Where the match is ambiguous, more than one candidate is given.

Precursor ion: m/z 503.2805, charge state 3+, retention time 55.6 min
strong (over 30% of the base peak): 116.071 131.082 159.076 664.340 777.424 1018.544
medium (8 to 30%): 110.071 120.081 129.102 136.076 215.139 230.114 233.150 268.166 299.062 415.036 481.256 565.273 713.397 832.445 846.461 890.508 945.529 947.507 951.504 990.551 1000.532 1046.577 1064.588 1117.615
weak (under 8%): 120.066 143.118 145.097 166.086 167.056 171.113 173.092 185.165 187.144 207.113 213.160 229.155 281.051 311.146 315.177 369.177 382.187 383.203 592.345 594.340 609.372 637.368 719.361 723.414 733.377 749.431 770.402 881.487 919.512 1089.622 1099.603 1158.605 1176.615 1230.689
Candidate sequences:
#1 SAATLITHPFHVIT, very strong
Precursor mass error: +0.1 ppm | Bond coverage: 8 of 13 | Protein match: Mitochondrial carrier homolog 2 (MTCH2, Q9Y6C9) | Position in protein: 132-145 | Organism: Homo sapiens | Observed mass: 1506.820 Da | Stretches of unproven order: S1-A2, T4-L5, T7-H8, P9-H11
Fragment ions: 110.071 is Imm-H; 120.066 is y1; 120.081 is Imm-F; 131.082 is a2; 145.097 is internal AT-CO; 159.076 is b2; 173.092 is internal AT; 185.165 is internal VI-CO; 213.160 is internal VI; 215.139 is y2-H2O; 230.114 is b3; 233.150 is y2; 382.187 is internal HPF; 481.256 is internal PFHV; 594.340 is internal PFHVI; 713.397 is y6; 777.424 is b8-H2O; 832.445 is y7-H2O; 951.504 is y8; 1046.577 is y9-H2O; 1064.588 is y9; 1158.605 is b11-H2O; 1176.615 is b11

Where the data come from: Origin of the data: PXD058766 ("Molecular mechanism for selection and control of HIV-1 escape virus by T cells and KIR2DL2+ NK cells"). The study's record names Homo sapiens and Human immunodeficiency virus 1. No protease digestion was performed before the peptides were measured. The data come from Q Exactive HF.